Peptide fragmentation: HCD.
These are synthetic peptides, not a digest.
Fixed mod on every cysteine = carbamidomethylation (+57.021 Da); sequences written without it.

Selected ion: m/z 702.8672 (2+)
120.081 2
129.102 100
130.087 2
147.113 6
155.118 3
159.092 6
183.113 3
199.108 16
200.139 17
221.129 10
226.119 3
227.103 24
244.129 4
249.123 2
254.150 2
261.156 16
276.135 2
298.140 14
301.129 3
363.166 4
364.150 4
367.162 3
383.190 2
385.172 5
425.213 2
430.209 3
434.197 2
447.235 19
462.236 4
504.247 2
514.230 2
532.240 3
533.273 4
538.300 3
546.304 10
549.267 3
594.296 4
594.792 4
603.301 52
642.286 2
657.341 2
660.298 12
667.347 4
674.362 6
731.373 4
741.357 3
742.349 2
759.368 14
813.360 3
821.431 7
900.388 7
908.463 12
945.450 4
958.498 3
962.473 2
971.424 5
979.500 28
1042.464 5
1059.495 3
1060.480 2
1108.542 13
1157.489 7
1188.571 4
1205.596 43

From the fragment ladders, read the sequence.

Precursor m/z 702.8672, charge 2+, neutral mass 1403.720 Da.

y ladder, read from the C-terminal end, beginning with water plus a proton (19.018):
y1 147.113: +128.095 = K
y2 261.156: +114.043 = N
y3 447.235: +186.079 = W
y4 546.304: +99.069 = V
y5 674.362: +128.058 = Q
y6 821.431: +147.069 = F
y7 908.463: +87.032 = S
y8 979.500: +71.037 = A
y9 1108.542: +129.042 = E
y10 1205.596: +97.054 = P
From the final y ion to the full peptide (MH+): 199.13 = possibly A + K

In the b series, reading runs from the N-terminus and begins at a proton (1.007):
b2 200.139: +199.132 = possibly A + K
b? 731.373: +531.234 = an open gap
b? 958.498: +227.125 = possibly A + R, or L/I + N, or Q + V
Step from the final b ion to the whole peptide (MH+ - H2O): 428.22 = an open gap

Sequence with mass gaps: {199.132}PEASFQVWNK.

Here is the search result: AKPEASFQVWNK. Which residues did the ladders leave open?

199.132 Da is AK, whose residues add up to 199.132.
Whole peptide: calculated 1403.720 Da, measured 1403.720.

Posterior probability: 99%
Assignments: imm F 120.081 | y1-H2O 129.102 | y1-NH3 130.087 | y1 147.113 | imm W 159.092 | b2-NH3 183.113 | internal-PE-CO 199.108 | b2 200.139 | internal-PE 227.103 | y2-NH3 244.129 | y2 261.156 | internal-FQ 276.135 | internal-PEA 298.140 | internal-WN 301.129 | internal-SFQ 363.166 | internal-PEAS 385.172 | y3-NH3 430.209 | y3 447.235 | internal-SFQV 462.236 | internal-PEASF 532.240 | y4 546.304 | y10-H2O 2+ 594.296 | y10-NH3 2+ 594.792 | y10 2+ 603.301 | y5-NH3 657.341 | internal-PEASFQ 660.298 | y11 2+ 667.347 | y5 674.362 | b7 731.373 | y6 821.431 | y7 908.463 | b9 958.498 | y8-NH3 962.473 | y8 979.500 | y9 1108.542 | y10-NH3 1188.571 | y10 1205.596